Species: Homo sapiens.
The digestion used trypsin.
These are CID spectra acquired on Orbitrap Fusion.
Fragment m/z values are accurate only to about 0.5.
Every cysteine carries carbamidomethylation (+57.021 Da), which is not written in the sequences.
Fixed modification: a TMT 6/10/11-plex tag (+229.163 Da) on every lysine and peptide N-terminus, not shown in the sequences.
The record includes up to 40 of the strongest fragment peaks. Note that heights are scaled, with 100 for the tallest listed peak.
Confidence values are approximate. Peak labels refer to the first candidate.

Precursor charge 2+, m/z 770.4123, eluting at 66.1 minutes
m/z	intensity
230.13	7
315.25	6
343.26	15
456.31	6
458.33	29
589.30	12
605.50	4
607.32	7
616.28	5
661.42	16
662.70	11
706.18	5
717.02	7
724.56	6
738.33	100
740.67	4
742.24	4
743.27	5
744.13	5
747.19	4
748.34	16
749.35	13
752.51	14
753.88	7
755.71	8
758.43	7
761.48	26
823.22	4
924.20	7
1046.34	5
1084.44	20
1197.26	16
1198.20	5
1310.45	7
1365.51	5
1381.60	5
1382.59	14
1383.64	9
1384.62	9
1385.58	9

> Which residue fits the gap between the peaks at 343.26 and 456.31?
gap=113.05; residue=leucine or isoleucine (L/I); residue mass=113.08

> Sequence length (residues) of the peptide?
The peptide has 11 residues.

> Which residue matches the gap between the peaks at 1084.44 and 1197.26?
Peak-to-peak difference 112.82; matches leucine or isoleucine (L/I), residue mass 113.08.

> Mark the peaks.
| m/z | ion |
|---|---|
| 823.22 | y7 |
| 924.20 | y8 +T |
| 1084.44 | y9 +C |
| 1197.26 | y10 +L |
| 343.26 | b1 +L |
| 456.31 | b2 +L |
| 616.28 | b3 +C |
| 1046.34 | b7 |
| 1365.51 | b10 +YGV |
| 315.25 | a1 |
| 761.48 | prec-H2O(2+) |
| 1198.20 | y10+i |

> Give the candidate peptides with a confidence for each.
1. LLCTSQNYGVR 0.99

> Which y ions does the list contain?
y7, y8, y9 and y10.

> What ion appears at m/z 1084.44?
Ion y9 is the peak at m/z 1084.44: the last 9 residues (CTSQNYGVR), charge 1+.

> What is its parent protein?
E3 ubiquitin-protein ligase RNFT2 (RNFT2, Q96EX2), residues 361 to 371.